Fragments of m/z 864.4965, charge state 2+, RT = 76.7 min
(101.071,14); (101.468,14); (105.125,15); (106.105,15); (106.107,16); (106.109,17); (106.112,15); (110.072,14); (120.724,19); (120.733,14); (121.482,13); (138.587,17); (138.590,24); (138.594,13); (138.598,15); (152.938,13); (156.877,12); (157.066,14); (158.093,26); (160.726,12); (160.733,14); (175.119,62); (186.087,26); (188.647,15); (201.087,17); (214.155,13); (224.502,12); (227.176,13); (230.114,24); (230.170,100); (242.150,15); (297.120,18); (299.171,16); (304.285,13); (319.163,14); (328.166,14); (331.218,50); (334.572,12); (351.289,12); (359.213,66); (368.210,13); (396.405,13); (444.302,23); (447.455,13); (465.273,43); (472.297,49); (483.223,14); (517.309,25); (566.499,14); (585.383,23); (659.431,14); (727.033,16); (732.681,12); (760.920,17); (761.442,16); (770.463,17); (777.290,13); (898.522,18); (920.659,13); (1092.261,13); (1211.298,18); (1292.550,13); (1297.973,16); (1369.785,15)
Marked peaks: y1 +R 175.119 | y4 +TQI 517.309 | y12 1369.785 | b1 +(tmt)-E 359.213 | b2 +L 472.297 | b3 +L 585.383 | b5 +GQ 770.463 | b6 +Q 898.522 | y1-NH3 158.093 | a1 331.218 | a2 444.302 | LGQ internal 299.171 | imm. Q 101.071 | tag ion 230.170
Interpretation: (tmt)-ELLGQQLAETQIR
Confidence: 0.99
Close rivals: nothing close
Modified residues: a TMT 6/10/11-plex tag on the N-terminus | Elemental formula: C72[13C]4H131N20[15N]O24 | Share of listed intensity explained: 40% | Cleavages seen: 7 of 12 | Precursor neutral mass: 1726.978 Da

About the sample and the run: The sample material stems from Drosophila melanogaster. Sample conditions: material: whole embryos; time: 3-5 h after egg laying (post-MZT); extract: iPOND streptavidin pull-down of EdU-labelled nascent chromatin; multiplexed conditions: EdU pulse and thymidine chase replicates. Protease used: trypsin. Precursor fragmentation: HCD.